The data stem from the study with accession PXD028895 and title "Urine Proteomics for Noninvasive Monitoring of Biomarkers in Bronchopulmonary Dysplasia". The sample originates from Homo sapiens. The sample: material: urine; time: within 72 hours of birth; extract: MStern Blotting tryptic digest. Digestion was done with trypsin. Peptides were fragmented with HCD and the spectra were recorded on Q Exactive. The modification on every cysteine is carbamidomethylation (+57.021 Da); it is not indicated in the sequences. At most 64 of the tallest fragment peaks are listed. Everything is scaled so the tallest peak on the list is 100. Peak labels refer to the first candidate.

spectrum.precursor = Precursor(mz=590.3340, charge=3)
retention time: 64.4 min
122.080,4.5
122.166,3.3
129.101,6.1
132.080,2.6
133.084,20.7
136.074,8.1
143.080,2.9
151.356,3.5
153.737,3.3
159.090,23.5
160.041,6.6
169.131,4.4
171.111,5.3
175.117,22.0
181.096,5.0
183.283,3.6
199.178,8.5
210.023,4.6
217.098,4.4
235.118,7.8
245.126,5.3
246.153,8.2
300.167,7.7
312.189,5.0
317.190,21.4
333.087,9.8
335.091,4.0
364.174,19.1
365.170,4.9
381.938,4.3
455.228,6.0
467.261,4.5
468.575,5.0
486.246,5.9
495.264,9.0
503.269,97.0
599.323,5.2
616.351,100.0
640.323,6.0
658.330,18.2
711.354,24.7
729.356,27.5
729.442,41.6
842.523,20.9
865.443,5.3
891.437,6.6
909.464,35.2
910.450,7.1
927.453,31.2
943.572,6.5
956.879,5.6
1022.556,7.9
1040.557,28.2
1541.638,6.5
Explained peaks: immonium Y = 136.074, internal AA = 143.080, immonium W = 159.090, y1 = 175.117, b2 = 235.118, internal PF = 245.126, y2 = 246.153, y3-NH3 = 300.167, internal PTI = 312.189, y3 = 317.190, b3-H2O = 364.174, b8-H2O++ = 455.228, y4-NH3 = 486.246, b4 = 495.264, y4 = 503.269, y5-NH3 = 599.323, y5 = 616.351, b5-H2O = 640.323, b5 = 658.330, b6-H2O = 711.354, b6 = 729.356, y6 = 729.442, y7 = 842.523, b8-H2O = 909.464, b8 = 927.453, y8 = 943.572, b9-H2O = 1022.556, b9 = 1040.557
Candidate peptides:
  HPFLYAPTILLWAAR, very strong, 99%
Molecular formula: C88H129N21O18
Calculated monoisotopic mass: 1767.9824 Da
Error: -1.3 ppm
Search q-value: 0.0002
Organism: Homo sapiens
Neutral mass: 1767.980 Da